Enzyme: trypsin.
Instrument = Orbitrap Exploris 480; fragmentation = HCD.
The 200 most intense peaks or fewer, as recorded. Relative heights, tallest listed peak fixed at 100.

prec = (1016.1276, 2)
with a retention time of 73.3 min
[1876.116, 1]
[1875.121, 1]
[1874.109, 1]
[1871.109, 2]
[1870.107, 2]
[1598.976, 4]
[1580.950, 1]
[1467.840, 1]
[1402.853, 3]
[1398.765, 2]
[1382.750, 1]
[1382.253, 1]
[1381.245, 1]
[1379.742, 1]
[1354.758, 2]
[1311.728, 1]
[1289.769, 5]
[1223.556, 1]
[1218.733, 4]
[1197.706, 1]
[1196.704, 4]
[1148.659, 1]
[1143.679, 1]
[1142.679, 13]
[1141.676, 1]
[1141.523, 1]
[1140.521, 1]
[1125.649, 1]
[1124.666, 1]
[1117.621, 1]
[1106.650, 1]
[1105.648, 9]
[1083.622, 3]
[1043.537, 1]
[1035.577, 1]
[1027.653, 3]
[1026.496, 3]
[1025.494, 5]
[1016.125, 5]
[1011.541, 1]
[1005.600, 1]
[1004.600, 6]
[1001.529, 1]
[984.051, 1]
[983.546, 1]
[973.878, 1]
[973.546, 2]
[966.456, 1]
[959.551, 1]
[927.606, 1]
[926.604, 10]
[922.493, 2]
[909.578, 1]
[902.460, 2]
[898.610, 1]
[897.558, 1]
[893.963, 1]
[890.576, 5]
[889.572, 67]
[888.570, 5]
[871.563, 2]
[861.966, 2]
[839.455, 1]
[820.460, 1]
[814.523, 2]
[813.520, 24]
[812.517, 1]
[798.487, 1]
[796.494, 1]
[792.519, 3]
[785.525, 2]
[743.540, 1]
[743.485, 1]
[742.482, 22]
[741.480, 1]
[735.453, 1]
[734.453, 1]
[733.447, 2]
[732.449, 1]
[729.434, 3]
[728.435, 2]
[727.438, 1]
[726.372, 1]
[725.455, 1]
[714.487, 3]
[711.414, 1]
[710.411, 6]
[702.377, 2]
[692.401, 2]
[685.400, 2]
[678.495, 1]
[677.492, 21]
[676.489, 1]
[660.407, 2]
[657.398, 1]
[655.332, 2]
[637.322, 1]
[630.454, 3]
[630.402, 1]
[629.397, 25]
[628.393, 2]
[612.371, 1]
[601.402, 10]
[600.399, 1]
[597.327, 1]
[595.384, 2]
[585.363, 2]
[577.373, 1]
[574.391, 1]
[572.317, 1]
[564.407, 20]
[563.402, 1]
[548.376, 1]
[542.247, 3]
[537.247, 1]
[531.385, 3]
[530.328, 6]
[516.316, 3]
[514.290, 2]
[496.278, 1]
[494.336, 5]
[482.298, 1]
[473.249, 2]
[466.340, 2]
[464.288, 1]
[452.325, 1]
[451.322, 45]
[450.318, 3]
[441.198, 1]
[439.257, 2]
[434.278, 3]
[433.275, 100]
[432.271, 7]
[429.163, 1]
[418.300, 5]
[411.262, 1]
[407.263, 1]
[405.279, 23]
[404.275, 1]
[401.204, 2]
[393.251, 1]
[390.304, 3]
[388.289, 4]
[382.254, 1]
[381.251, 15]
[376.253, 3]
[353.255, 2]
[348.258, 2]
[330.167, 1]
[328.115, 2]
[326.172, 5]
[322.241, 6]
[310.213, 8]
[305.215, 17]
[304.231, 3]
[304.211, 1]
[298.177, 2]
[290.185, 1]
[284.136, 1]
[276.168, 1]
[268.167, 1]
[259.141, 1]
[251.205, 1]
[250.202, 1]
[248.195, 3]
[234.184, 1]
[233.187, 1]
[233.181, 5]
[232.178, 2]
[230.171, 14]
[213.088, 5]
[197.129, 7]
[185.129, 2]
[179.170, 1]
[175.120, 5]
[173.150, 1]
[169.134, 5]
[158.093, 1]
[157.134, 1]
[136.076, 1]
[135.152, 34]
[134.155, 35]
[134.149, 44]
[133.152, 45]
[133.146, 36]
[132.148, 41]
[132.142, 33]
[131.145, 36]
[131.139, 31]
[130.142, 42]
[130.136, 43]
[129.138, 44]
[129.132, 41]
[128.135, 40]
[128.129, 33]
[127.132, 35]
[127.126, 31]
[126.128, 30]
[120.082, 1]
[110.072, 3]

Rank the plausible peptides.
1) (tmtpro)-QPVLAITDPDIIK(tmtpro) (confidence 99%)

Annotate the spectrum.
433.275 (b1), 889.572 (y5), 133.152 (reporter), 451.322 (y1), 129.138 (reporter), 134.149 (reporter), 130.136 (reporter), 130.142 (reporter), 132.148 (reporter), 129.132 (reporter), 128.135 (reporter), 133.146 (reporter), 131.145 (reporter), 127.132 (reporter), 134.155 (reporter), 135.152 (reporter), 132.142 (reporter), 128.129 (reporter), 131.139 (reporter), 127.126 (reporter), 126.128 (reporter), 629.397 (b3), 813.520 (b5), 405.279 (a1), 742.482 (b4), 677.492 (y3), 564.407 (y2), 305.215 (tag ion), 381.251 (int PVLA), 1142.679 (b8), 601.402 (a3), 926.604 (b6), 1105.648 (y7), 310.213 (int PVL), 197.129 (int PV), 530.328 (b2), 1004.600 (y6), 1016.125 (prec++), 326.172 (int PDI), 169.134 (int PV-CO), 1289.769 (y9), 494.336 (int PVLAI), 213.088 (int DP), 890.576 (y5 13C), 1598.976 (y12), 1218.733 (y8), 1027.653 (b7), 714.487 (a4), 792.519 (y4), 1402.853 (y10), 434.278 (b1 13C), 1354.758 (b10), 328.115 (int DPD), 871.563 (y5-H2O), 439.257 (int PDII), 595.384 (int PVLAIT), 814.523 (b5 13C), 401.204 (int AITD), 785.525 (a5), 185.129 (int LA), 1143.679 (b8 13C), 630.402 (b3 13C), 452.325 (y1 13C), 429.163 (int TDPD), 441.198 (int DPDI), 796.494 (b5-NH3), 330.167 (int ITD), 743.485 (b4 13C), 157.134 (int LA-CO), 678.495 (y3 13C), 1124.666 (b8-H2O), 898.610 (a6), 725.455 (b4-NH3), 1106.650 (y7 13C), 1467.840 (b11), 612.371 (b3-NH3), 1125.649 (b8-NH3), 382.254 (int PVLA 13C), 909.578 (b6-NH3), 1005.600 (y6 13C), 927.606 (b6 13C)